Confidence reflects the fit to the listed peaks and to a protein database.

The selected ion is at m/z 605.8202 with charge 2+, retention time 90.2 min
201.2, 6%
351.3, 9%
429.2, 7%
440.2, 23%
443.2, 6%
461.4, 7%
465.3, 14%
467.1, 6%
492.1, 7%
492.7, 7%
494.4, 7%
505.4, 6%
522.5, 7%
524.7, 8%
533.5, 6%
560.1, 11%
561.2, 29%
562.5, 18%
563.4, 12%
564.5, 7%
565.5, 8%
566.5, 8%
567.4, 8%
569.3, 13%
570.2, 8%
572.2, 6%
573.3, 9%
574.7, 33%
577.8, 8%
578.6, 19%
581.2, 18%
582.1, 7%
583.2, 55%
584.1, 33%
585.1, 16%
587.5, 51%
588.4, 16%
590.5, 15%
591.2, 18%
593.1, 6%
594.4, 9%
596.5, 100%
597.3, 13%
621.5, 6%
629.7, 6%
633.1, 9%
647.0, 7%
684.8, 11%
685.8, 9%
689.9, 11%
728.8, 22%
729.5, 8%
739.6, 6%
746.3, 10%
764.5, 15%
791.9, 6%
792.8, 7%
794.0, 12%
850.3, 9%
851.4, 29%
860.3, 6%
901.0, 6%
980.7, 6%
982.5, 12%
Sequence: DLMSWINGIR[Label:13C(6)] (prob. 0.99)
Error: -1.1 ppm
Intensity explained: 23%
Source protein: Spectrin alpha chain, non-erythrocytic 1 (Sptan1, P16546)
Protein positions: 1350-1359
Organism: Mus musculus
Residues whose order the peaks leave open: D1-L2, W5-I6, G8-R10
Identified fragments:
201.2: a2+
351.3: y3+
429.2: b4-H2O+
465.3: y4+
596.5: p-H2O++
746.3: b6+
764.5: y6+
851.4: y7+
860.3: b7+
982.5: y8+

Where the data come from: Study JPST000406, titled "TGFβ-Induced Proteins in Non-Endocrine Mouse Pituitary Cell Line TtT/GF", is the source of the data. The sample originates from Mus musculus. Digested with trypsin. Analysis was carried out on LTQ Orbitrap. Low-resolution MS/MS; allow 0.5 m/z on fragment masses.